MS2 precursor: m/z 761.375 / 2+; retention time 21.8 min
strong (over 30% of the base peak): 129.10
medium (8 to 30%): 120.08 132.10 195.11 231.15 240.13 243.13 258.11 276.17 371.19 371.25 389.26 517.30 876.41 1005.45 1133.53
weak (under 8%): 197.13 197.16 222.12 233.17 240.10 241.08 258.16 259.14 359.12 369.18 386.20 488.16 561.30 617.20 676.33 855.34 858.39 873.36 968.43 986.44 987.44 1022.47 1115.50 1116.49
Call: KFIGDDAEEKQEL, 0.99
Mods: none | Theoretical neutral mass: 1520.7359 Da | Share of listed intensity explained: 40% | Bonds covered: 7 of 12 | Precursor neutral mass: 1520.735 Da | Residues whose order the peaks leave open: K1-F2, G4-D5, A7-E8, K10-E12
Matched peaks: 120.08 imm. F, 132.10 y1, 240.10 QE-H2O internal, 243.13 y2-H2O, 258.11 QE internal, 259.14 b2-NH3, 276.17 b2, 359.12 GDDA internal, 371.19 y3-H2O, 371.25 b3-H2O, 386.20 EKQ internal, 389.26 b3, 517.30 y4, 561.30 b5, 676.33 b6, 858.39 b8-H2O, 876.41 b8, 987.44 b9-H2O, 1005.45 b9

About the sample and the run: The sample: organism: Alternaria alternata; material: resting conidia. The protein sample was treated with trypsin for digestion. The spectra were recorded on Q Exactive.